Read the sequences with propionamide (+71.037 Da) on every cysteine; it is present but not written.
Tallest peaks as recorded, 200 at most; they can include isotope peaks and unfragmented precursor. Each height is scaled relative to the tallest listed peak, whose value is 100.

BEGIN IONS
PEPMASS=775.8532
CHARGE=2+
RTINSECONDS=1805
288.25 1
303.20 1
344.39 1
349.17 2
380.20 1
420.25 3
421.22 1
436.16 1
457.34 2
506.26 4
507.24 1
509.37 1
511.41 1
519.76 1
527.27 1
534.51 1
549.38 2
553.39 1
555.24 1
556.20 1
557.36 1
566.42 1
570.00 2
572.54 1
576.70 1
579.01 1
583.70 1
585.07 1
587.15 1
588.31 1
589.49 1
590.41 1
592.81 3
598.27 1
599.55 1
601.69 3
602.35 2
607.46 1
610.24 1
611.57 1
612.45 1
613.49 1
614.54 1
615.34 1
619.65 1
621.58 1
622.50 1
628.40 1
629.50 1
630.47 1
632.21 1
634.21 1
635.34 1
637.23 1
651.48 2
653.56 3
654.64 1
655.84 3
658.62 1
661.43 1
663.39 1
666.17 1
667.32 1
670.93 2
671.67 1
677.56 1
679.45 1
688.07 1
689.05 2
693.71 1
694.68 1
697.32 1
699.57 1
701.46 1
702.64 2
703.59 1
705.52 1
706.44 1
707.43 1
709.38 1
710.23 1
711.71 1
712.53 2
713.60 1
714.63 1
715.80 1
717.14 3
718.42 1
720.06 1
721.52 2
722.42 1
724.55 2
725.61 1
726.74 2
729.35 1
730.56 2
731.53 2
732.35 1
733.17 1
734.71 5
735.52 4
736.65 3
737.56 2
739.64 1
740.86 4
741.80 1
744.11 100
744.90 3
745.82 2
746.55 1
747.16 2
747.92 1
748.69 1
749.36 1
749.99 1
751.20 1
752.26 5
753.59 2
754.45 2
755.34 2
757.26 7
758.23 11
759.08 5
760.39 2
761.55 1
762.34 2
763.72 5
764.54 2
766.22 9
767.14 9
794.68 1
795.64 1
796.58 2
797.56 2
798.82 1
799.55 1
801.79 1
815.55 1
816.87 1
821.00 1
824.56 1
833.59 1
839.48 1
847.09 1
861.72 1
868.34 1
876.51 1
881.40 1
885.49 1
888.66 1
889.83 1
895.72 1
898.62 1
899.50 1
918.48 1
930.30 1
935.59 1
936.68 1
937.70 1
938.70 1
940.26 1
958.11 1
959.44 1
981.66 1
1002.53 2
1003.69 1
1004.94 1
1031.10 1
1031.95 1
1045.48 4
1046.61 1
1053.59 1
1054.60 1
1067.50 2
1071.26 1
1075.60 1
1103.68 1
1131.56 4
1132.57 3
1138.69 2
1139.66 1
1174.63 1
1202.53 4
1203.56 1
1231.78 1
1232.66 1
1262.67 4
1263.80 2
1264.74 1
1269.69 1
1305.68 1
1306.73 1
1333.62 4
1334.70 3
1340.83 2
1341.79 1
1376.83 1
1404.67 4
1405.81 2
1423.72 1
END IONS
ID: YRADM[Oxidation]VSYEAMAK
Match confidence: 99%
Not ruled out: none
Elemental formula: C66H103N17O22S2
Mass error: +0.9 ppm
Share of listed intensity explained: 13%
Order taken from the database: Y1-D4, M5-V6, S7-E9
Identified fragments:
767.14 → prec-18^2
752.26 → b6
506.26 → b4
1333.62 → b11
1045.48 → y9
1404.67 → b12
1202.53 → b10
1131.56 → b9
420.25 → y4
1132.57 → b9 M+1
1334.70 → b11 M+1
1405.81 → b12 M+1
1203.56 → b10 M+1
1046.61 → y9 M+1
421.22 → y4 M+1
507.24 → b4 M+1

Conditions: Sample details: run type: fraction series; organism: Methanosaeta and Candidatus Velamenicoccus archaeovorus (enrichment culture); material: cells; medium: methanogenic medium with limonene as carbon source; fraction: gel slice 10. Proteins were digested with trypsin. Acquisition: CID on LTQ Orbitrap Velos. Low-resolution MS/MS; allow 0.5 m/z on fragment masses.